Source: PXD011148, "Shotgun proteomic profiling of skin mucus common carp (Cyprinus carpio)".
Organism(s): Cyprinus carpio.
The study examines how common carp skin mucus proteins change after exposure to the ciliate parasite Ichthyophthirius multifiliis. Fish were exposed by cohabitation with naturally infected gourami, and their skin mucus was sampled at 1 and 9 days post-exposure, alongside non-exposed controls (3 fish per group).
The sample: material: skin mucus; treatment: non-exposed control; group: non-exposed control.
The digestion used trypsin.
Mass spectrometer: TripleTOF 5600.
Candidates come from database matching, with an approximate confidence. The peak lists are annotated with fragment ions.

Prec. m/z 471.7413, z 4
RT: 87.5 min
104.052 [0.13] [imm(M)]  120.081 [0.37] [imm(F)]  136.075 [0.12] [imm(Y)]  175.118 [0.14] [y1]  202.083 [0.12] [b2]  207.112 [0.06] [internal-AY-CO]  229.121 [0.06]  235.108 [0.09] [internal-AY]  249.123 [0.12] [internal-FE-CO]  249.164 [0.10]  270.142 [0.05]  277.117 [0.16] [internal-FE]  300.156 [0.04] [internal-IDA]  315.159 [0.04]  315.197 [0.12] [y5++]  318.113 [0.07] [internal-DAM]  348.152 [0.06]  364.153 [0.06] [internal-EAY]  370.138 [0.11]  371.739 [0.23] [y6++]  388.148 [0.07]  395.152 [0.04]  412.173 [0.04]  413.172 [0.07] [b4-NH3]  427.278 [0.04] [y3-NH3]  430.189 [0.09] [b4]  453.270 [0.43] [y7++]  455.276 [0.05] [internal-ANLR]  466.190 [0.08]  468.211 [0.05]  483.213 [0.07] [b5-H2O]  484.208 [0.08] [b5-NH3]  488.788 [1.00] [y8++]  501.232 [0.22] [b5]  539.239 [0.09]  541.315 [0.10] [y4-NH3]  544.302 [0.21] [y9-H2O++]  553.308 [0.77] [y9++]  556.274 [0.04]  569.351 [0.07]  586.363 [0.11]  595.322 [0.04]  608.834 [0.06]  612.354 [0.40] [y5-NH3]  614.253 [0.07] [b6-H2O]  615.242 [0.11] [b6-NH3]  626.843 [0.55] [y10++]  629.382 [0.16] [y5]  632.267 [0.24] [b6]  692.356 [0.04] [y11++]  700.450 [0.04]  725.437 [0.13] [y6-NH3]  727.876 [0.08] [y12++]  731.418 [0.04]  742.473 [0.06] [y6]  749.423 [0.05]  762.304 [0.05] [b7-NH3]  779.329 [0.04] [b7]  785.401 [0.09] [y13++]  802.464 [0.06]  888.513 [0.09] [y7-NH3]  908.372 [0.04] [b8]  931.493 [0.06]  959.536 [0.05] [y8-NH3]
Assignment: SNIDAMFEAYIANLRR (near certain, 99%)
Modifications: none
Chemical formula: C82H130N24O25S
Precursor mass error: +0.1 ppm
Bonds covered: 11 of 15
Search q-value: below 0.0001
Observed mass: 1882.936 Da